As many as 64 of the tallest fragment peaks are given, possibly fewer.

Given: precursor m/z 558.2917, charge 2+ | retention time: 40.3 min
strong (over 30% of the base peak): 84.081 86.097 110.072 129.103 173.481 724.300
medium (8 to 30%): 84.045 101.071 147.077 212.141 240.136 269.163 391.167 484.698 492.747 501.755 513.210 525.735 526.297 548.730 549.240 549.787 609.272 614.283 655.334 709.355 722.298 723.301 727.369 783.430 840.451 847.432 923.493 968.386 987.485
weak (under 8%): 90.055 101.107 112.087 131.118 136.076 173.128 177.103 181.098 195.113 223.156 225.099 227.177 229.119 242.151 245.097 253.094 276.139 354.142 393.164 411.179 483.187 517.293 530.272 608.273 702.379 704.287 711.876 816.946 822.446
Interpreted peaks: 269.16 = y2, 614.28 = y5, 727.37 = y6, 840.45 = y7, 987.49 = y8, 276.14 = b2, 847.43 = b7, 492.75 = b8^2, 709.36 = y6-H2O, 822.45 = y7-H2O, 923.49 = y8-CH4SO, 212.14 = b2-CH4SO, 783.43 = b7-CH4SO, 101.11 = a1, 526.30 = parent-CH4SO^2, 549.79 = parent-NH3^2, 354.14 = int(TDH), 483.19 = int(ETDH), 84.05 = imm. E-H2O, 84.08 = imm. K-NH3, 86.10 = imm. L/I, 110.07 = imm. H
Rank 1: KM(+15.99)LLETDHI (prob. 99%)
Modified residues: oxidation on M2 | Molecular formula: C48H82N12O16S | Mass error: -0.4 ppm | Explained intensity: 48% | Cleavages seen: 6 of 8 | Protein: Mediator of RNA polymerase II transcription subunit 23 (MED23, Q9ULK4) | Position in protein: 795-803 | Precursor neutral mass: 1114.569 Da | Order not fixed by the main ion series: E5-D7

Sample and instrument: The material is from Homo sapiens. The study characterises the HLA class I immunopeptidome of an Ewing sarcoma cell line expressing HLA-A*02:01 to find presented epitopes of the tumour-associated antigen LOXHD1. Cells were analysed before and after interferon gamma exposure, and the eluted peptides were fractionated into pools before LC-MS. Recorded for this sample: run type: fraction series; strain: SK-N-MC expressing HLA-A*02:01; material: cells; health: Ewing sarcoma; treatment: interferon gamma; dose: 100 IU/mL; time: 24 h; extract: HLA class I peptides (bb7.2 immunoprecipitation); fraction: 10. Digestion protocol: none (no protease). Run on Orbitrap Fusion, fragmented with HCD.